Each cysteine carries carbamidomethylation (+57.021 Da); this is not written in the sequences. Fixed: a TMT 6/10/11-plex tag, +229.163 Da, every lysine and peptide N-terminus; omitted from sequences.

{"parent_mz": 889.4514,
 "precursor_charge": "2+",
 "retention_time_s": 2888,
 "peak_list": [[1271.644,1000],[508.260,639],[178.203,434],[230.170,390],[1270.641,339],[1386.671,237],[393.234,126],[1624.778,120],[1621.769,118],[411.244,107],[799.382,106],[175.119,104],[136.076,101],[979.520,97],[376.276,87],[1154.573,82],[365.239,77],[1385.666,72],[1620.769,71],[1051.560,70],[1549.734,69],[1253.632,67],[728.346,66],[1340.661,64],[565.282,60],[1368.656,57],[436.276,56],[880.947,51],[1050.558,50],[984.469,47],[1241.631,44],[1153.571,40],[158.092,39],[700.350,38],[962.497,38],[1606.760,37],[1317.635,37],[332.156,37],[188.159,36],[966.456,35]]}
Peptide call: YN[Deamidated]GYAPSIGYLSSR (confidence 0.99)
Mods: deamidation on N2
Formula: C78[13C]4H121N18[15N]O25
Matched intensity: 45%
Bonds covered: 7 of 13
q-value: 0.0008
From protein: Tyrosine aminotransferase (Tat, Q8QZR1)
Species: Mus musculus
Order not shown by the fragments: P6-G9, Y10-S13
Ions assigned:
508.26,b2
230.17,tag ion
1270.64,y12
393.23,b1
799.38,b5
175.12,y1
136.08,imm. Y
979.52,y9
365.24,a1
1385.67,y13
728.35,b4
565.28,b3
1050.56,y10
1153.57,b9
158.09,y1-NH3
700.35,a4
962.50,y9-NH3
332.16,y3-NH3

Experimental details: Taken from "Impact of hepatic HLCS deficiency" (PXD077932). The sample comes from Mus musculus. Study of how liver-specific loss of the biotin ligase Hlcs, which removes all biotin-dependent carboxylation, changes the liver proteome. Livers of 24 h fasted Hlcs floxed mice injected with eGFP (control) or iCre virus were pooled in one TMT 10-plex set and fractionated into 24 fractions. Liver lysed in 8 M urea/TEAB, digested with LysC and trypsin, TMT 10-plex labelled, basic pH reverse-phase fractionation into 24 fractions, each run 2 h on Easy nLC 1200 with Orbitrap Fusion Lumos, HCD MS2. The sample: run type: fraction series; material: liver; genotype: Hlcs floxed; time: 24 h fasted; tmt mix: eGFP-injected control and iCre-injected Hlcs liver knockout; fraction: 2. For digestion, trypsin was used. Fragmentation by HCD; spectra measured on Orbitrap Fusion Lumos.